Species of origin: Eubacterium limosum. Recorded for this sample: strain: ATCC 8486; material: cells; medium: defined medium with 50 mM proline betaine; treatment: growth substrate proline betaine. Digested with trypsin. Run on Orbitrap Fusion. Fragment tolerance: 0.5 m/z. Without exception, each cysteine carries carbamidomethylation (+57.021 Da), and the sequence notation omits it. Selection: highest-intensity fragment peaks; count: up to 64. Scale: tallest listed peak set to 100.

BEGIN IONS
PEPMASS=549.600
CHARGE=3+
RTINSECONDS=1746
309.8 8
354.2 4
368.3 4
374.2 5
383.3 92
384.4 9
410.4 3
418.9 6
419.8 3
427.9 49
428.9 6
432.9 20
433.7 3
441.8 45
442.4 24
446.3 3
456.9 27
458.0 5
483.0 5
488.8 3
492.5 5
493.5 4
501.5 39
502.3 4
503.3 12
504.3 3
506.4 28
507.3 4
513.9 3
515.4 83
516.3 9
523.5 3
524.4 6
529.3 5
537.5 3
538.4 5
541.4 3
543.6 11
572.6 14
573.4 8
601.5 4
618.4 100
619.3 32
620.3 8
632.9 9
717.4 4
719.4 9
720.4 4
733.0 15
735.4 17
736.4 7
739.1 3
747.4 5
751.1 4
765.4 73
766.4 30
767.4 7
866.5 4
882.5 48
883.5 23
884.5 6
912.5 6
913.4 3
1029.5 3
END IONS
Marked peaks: [(446.3, "y4"), (503.3, "y5"), (618.4, "y6"), (765.4, "y7"), (383.3, "y7²⁺"), (912.5, "y8"), (456.9, "y8²⁺"), (538.4, "y9²⁺"), (735.4, "b6"), (882.5, "b7"), (441.8, "b7²⁺"), (1029.5, "b8"), (515.4, "b8²⁺"), (572.6, "b9²⁺"), (751.1, "b13²⁺"), (747.4, "y7-H2O"), (354.2, "b3-H2O"), (717.4, "b6-H2O"), (432.9, "b7-H2O²⁺"), (506.4, "b8-H2O²⁺"), (543.6, "p-H2O³⁺"), (504.3, "y5 13C"), (619.3, "y6 13C"), (736.4, "b6 13C"), (766.4, "y7 13C"), (883.5, "b7 13C"), (913.4, "y8 13C")]
Rank 1: YAHVTYFFN[+0.9840]GGLEK
Confidence: 95%
Chemical formula: C79H107N17O22; Calculated monoisotopic mass: 1645.7777 Da; Bond coverage: 7 of 13; Protein's organism: Eubacterium limosum; Residues whose order the peaks leave open: Y1-T5, G11-E13